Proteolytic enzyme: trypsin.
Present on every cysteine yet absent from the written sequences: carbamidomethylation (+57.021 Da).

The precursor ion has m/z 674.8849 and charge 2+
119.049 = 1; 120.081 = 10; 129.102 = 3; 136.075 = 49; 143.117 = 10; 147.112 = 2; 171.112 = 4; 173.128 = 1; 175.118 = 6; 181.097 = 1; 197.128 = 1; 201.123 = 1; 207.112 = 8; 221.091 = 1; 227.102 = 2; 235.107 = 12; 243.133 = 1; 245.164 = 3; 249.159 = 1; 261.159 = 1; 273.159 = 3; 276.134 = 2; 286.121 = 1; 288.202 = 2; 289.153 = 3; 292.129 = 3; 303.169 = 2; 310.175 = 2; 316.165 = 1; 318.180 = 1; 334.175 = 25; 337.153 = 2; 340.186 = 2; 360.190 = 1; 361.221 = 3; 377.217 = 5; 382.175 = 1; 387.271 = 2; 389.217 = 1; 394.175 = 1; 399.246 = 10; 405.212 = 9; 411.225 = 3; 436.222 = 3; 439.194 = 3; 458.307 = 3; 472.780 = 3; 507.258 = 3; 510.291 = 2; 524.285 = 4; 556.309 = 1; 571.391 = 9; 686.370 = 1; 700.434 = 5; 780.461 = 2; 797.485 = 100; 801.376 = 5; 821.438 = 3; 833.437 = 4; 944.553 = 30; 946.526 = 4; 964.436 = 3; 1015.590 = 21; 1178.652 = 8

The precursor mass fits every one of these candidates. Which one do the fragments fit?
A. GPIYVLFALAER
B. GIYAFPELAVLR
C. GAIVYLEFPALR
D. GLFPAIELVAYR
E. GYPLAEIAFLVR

The answer is B, GIYAFPELAVLR.

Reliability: 0.99
Fragment matches: immonium F 120.08, immonium Y 136.08, a2 143.12, b2 171.11, y1 175.12, YA-CO internal 207.11, PE internal 227.10, YA internal 235.11, EL internal 243.13, y2 288.20, b3-H2O 316.17, b3 334.18, PEL internal 340.19, a4 377.22, YAF internal 382.18, y3 387.27, y7++ 399.25, b4 405.21, PELA internal 411.23, y4 458.31, y8++ 472.78, PELAV internal 510.29, y5 571.39, y6 700.43, y7-NH3 780.46, y7 797.49, y8 944.55, y9 1015.59, y10 1178.65